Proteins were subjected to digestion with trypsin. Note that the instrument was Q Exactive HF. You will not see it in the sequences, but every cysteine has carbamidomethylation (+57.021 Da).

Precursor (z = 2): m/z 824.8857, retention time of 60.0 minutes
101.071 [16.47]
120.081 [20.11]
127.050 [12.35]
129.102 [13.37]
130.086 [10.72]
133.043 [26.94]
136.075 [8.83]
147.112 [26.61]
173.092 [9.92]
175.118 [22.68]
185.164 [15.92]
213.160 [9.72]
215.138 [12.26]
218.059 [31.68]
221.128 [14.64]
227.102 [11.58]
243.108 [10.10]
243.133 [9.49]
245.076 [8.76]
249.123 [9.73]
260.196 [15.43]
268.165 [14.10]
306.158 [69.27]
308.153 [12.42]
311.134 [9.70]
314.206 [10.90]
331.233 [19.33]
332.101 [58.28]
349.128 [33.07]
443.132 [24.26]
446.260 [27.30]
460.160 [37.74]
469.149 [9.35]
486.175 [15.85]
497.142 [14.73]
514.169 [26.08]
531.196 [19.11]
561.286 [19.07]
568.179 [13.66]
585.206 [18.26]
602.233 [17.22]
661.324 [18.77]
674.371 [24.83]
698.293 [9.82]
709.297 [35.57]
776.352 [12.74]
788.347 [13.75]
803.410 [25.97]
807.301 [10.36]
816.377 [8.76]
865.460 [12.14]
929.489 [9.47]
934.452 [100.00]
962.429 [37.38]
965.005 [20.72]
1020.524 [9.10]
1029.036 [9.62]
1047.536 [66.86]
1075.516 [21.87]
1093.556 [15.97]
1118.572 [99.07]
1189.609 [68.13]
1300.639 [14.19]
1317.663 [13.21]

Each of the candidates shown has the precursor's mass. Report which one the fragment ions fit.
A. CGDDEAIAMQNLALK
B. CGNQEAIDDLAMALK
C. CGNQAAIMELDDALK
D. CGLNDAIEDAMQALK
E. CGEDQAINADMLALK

C (CGNQAAIMELDDALK). Matched fragment ions of the b and y series: 4 for A, 8 for B, 17 for C, 4 for D and 4 for E.

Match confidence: 99%
Explained peaks: 101.07 (Imm-Q); 129.10 (y1-H2O); 130.09 (y1-NH3); 133.04 (a1); 147.11 (y1); 215.14 (int EL-CO); 218.06 (b2); 243.11 (int NQ); 243.13 (int EL); 260.20 (y2); 314.21 (y3-NH3); 331.23 (y3); 332.10 (b3); 443.13 (b4-NH3); 446.26 (y4); 460.16 (b4); 514.17 (b5-NH3); 531.20 (b5); 561.29 (y5); 585.21 (b6-NH3); 602.23 (b6); 674.37 (y6); 698.29 (b7-NH3); 803.41 (y7); 816.38 (p-NH3++); 934.45 (y8); 1047.54 (y9); 1118.57 (y10); 1189.61 (y11); 1300.64 (y12-NH3); 1317.66 (y12)